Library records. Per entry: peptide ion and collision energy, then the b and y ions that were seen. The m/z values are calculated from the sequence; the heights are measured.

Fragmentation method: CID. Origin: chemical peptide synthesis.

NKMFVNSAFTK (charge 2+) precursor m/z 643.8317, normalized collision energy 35
243.145(12) b2
248.160(4) y2
277.153(2) y5++
374.186(25) b3
395.229(3) y3
411.202(1) b7++
457.243(3) y8++
466.266(5) y4
521.254(16) b4
522.763(34) y9++
553.298(12) y5
570.779(19) b10++
586.810(10) y10++
620.323(17) b5
667.341(20) y6
734.365(3) b6
766.409(24) y7
821.397(2) b7
892.435(5) b8
913.478(64) y8
1039.503(8) b9
1044.518(100) y9
1140.551(10) b10

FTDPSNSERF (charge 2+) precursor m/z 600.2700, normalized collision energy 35
249.123(14) b2
322.187(5) y2
364.150(20) b3
370.172(1) y6++
418.698(26) y7++
451.230(5) y3
461.203(2) b4
476.212(43) y8++
517.731(16) b9++
526.736(5) y9++
538.262(11) y4
548.235(2) b5
652.305(7) y5
662.278(4) b6
739.337(8) y6
749.310(2) b7
836.390(100) y7
878.353(2) b8
951.417(52) y8
1034.454(1) b9
1052.464(3) y9

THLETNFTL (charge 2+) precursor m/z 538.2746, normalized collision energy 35
233.150(18) y2
239.114(1) b2
241.124(1) b4++
348.669(1) b6++
352.198(1) b3
380.218(5) y3
422.203(6) b7++
472.727(100) b8++
481.241(7) b4
487.751(1) y8++
494.261(3) y4
582.288(3) b5
595.309(3) y5
696.331(7) b6
724.351(1) y6
837.435(1) y7
843.400(39) b7
944.447(18) b8

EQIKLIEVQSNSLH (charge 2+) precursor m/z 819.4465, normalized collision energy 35
258.108(5) b2
269.161(3) y2
356.193(8) y3
371.193(8) b3
392.701(1) y7++
470.236(9) y4
477.287(1) b8++
499.287(5) b4
541.316(1) b9++
557.268(35) y5
570.306(1) y10++
612.372(27) b5
634.354(27) y11++
685.326(42) y6
685.370(42) b12++
690.896(24) y12++
725.456(27) b6
754.925(11) y13++
784.395(56) y7
854.498(17) b7
913.437(98) y8
953.567(24) b8
1026.521(100) y9
1081.625(15) b9
1139.605(80) y10
1168.657(6) b10
1267.700(26) y11
1282.700(5) b11
1369.732(5) b12
1380.785(6) y12
1482.816(32) b13

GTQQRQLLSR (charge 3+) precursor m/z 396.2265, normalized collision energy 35
159.076(14) b2
175.119(2) y1
188.121(1) y3++
244.663(3) y4++
262.151(18) y2
286.151(9) b5++
287.135(3) b3
308.692(2) y5++
350.180(22) b6++
375.235(89) y3
386.743(40) y6++
406.722(31) b7++
415.194(3) b4
450.772(51) y7++
463.264(17) b8++
488.319(21) y4
514.802(100) y8++
565.325(1) y9++
571.295(3) b5
616.378(7) y5
699.353(2) b6
772.479(1) y6
812.437(1) b7

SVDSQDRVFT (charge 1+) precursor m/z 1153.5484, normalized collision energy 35
366.202(1) y3
389.167(1) b4
517.225(1) b5
522.303(17) y4
632.252(1) b6
637.330(1) y5
765.389(1) y6
788.353(8) b7
852.421(100) y7
887.422(3) b8
967.448(3) y8
1034.490(15) b9
1066.516(1) y9

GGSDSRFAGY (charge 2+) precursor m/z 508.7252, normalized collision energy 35
182.081(30) y1
202.082(4) b3
239.103(61) y2
280.625(1) b6++
310.140(10) y3
317.109(9) b4
350.674(1) y6++
389.678(4) b8++
404.141(7) b5
408.188(1) y7++
418.188(9) b9++
451.704(30) y8++
457.208(13) y4
480.215(4) y9++
560.242(19) b6
613.309(11) y5
700.341(26) y6
707.311(22) b7
778.348(100) b8
815.368(11) y7
835.369(43) b9
902.400(3) y8

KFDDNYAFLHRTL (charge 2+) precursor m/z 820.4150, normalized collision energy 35
233.150(1) y2
276.171(5) b2
389.251(27) y3
391.198(17) b3
392.169(3) b6++
429.253(1) y7++
501.222(1) b8++
506.225(45) b4
510.785(3) y8++
526.310(64) y4
557.764(2) b9++
567.806(5) y9++
620.267(5) b5
625.320(10) y10++
626.293(4) b10++
639.394(50) y5
682.833(16) y11++
704.344(51) b11++
754.868(35) b12++
756.367(75) y12++
783.331(11) b6
786.462(56) y6
854.368(14) b7
857.499(59) y7
1001.436(21) b8
1020.562(28) y8
1114.520(26) b9
1134.605(100) y9
1249.632(36) y10
1251.579(32) b10
1364.659(21) y11
1407.680(1) b11
1511.728(13) y12

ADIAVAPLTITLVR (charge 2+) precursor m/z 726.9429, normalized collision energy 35
274.187(1) y2
408.271(1) y7++
456.797(2) y8++
470.261(32) b5
488.319(7) y4
492.316(1) y9++
541.298(51) b6
541.850(51) y10++
601.403(5) y5
633.911(2) y12++
638.351(1) b7
691.424(1) y13++
702.451(4) y6
751.435(2) b8
815.535(1) y7
852.483(3) b9
912.588(100) y8
965.567(3) b10
983.625(78) y9
1066.614(2) b11
1082.693(21) y10
1153.730(7) y11
1179.698(1) b12
1266.814(1) y12
1278.767(3) b13

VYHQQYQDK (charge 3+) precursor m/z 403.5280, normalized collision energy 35
131.574(1) y2++
147.113(5) y1
195.603(1) y3++
200.603(1) b3++
262.140(4) y2
263.139(4) b2
264.632(2) b4++
277.134(3) y4++
328.661(5) b5++
341.164(1) y5++
390.198(10) y3
410.193(1) b6++
473.723(27) y7++
474.222(18) b7++
528.257(2) b4
531.736(3) b8++
553.262(16) y4
555.254(100) y8++
656.315(3) b5
681.320(2) y5
809.379(4) y6
819.378(1) b6
946.438(1) y7
947.437(1) b7

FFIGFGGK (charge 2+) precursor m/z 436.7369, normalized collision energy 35
147.113(1) y1
204.134(1) y2
204.616(1) y4++
233.126(1) y5++
261.156(2) y3
289.668(1) y6++
295.144(59) b2
363.203(3) y7++
408.224(14) y4
408.228(14) b3
465.246(44) y5
465.250(44) b4
578.330(100) y6
612.318(1) b5
669.340(1) b6
725.398(7) y7
726.361(4) b7